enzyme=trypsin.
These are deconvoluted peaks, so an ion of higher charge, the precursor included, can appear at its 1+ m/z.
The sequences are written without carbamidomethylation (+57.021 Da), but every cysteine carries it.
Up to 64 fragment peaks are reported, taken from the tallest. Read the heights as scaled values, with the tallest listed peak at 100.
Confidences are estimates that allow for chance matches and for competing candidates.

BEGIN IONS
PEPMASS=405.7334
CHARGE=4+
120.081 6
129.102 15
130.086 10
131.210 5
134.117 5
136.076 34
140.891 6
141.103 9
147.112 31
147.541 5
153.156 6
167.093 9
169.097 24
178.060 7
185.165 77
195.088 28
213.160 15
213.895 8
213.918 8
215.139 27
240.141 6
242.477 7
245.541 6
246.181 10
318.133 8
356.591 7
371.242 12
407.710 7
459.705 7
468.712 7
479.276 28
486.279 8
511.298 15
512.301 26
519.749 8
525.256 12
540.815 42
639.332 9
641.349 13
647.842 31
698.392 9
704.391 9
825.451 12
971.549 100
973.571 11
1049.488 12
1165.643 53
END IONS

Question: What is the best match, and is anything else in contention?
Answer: LVLEGHPERETIVK
Probability: 99%
Runners-up: none found

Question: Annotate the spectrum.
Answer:
147.112 → y1+
246.181 → y2+
971.549 → y8+
486.279 → y8++
1165.643 → y10+
647.842 → y11++
704.391 → y12++
213.160 → b2+
512.301 → b5+
129.102 → y1-H2O+
130.086 → y1-NH3+
639.332 → y11-NH3++
185.165 → a2+
167.093 → internal GH-CO
195.088 → internal GH
215.139 → internal TI

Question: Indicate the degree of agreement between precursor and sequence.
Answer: The calculated m/z equals 405.7333; accordingly, the error equals +0.1 ppm.

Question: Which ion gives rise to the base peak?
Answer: The peak at m/z 971.549 is the ion y8+, which here means the last 8 residues (PERETIVK), charge 1+.

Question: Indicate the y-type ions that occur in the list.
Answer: y1, y2, y8, y10, y11 and y12.

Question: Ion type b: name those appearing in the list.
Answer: b2 and b5.